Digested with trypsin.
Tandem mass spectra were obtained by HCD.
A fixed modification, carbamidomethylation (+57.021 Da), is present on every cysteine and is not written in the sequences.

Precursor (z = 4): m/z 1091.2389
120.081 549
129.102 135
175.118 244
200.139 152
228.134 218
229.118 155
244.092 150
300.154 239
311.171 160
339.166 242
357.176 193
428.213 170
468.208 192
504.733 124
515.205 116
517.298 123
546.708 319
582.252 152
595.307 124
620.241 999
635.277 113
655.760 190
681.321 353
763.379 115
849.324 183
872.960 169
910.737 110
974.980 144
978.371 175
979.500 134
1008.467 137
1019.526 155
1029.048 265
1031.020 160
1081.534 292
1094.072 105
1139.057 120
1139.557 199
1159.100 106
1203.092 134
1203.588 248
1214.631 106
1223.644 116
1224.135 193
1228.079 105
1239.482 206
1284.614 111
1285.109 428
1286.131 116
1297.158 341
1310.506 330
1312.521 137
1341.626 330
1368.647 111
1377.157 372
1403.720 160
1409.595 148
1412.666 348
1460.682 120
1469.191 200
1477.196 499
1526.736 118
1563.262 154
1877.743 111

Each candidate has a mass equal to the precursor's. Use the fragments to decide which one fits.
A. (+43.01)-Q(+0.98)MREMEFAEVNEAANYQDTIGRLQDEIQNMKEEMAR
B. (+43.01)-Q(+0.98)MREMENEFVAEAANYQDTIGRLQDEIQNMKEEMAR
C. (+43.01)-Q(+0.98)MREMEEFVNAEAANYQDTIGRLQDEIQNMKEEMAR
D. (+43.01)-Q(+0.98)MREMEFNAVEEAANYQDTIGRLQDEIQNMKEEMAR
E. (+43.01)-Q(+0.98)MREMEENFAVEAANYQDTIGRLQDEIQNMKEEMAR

Answer: E
Count of matched b and y ions: 16 for A, 19 for B, 17 for C, 16 for D and 23 for E.

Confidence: 99%
Peaks accounted for: 175.118 (y1+ +R) | 635.277 (y5+) | 763.379 (y6+ +K) | 1008.467 (y8+ +NM) | 504.733 (y8++) | 1031.020 (y17++) | 1081.534 (y18++ +T) | 1139.057 (y19++ +D) | 1203.092 (y20++ +Q) | 1284.614 (y21++ +Y) | 1341.626 (y22++ +N) | 1377.157 (y23++ +A) | 1412.666 (y24++ +A) | 1477.196 (y25++ +E) | 1526.736 (y26++ +V) | 849.324 (b6+) | 978.371 (b7+ +E) | 546.708 (b8++ +N) | 1239.482 (b9+ +F) | 620.241 (b9++) | 1310.506 (b10+ +A) | 655.760 (b10++) | 1409.595 (b11+ +V) | 681.321 (y11-NH3++) | 1368.647 (y23-NH3++) | 229.118 (int. VE) | 244.092 (int. EN) | 300.154 (int. AVE) | 357.176 (int. LQD) | 120.081 (F immonium) | 1139.557 (y19++ isotope) | 1203.588 (y20++ isotope)